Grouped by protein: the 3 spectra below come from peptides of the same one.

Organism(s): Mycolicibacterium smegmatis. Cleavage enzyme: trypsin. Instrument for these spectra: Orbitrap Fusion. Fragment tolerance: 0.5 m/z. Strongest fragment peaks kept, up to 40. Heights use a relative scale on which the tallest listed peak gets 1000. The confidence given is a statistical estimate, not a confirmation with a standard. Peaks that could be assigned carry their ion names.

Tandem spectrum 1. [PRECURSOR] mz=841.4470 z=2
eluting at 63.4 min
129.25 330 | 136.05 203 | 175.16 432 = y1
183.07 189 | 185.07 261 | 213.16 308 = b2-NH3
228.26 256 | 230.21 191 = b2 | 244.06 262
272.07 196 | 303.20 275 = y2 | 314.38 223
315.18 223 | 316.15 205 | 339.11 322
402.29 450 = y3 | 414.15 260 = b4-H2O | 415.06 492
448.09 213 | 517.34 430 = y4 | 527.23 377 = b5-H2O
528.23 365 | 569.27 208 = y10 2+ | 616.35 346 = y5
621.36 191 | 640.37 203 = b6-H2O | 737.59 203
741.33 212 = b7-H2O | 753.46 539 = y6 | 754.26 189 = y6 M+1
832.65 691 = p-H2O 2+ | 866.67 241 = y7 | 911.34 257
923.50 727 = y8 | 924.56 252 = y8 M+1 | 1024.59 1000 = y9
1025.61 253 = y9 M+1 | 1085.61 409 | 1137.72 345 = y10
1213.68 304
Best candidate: QTSDLLTGLHVDVQR
Probability correct: 99%

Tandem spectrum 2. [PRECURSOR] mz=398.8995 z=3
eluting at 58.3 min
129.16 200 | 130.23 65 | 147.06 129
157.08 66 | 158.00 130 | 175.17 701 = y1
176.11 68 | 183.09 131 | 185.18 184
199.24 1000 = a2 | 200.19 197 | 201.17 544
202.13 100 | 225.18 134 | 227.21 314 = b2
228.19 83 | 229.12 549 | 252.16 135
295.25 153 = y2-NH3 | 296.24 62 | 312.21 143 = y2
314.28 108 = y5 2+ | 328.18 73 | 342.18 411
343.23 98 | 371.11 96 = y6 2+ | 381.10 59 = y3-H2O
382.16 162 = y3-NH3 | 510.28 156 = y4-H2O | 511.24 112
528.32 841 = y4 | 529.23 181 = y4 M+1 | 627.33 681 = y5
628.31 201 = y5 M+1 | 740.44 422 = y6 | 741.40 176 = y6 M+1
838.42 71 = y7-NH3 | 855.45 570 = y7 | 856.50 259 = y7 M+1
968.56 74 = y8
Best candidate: ILLDLVESHR
Probability correct: 99%

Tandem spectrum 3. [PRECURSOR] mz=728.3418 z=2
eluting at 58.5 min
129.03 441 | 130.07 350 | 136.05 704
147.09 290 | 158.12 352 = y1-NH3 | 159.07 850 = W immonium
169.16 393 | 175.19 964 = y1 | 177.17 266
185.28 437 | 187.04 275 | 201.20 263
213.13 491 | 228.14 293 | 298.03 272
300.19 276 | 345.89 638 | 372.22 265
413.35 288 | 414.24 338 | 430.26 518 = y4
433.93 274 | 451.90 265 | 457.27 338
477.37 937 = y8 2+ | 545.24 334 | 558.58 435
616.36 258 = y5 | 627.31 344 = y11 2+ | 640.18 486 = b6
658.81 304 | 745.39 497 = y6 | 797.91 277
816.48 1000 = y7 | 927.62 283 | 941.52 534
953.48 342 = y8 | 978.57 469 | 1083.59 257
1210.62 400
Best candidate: SDGGWHAEWAALR
Probability correct: 99%

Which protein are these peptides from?
3-carboxy-cis,cis-muconate cycloisomerase (MSMEI_2541, I7G8W1).

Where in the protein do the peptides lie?
ILLDLVESHR (127-136), SDGGWHAEWAALR (309-321), QTSDLLTGLHVDVQR (333-347).

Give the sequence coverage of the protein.
In residues: 38 of 400, or 10%.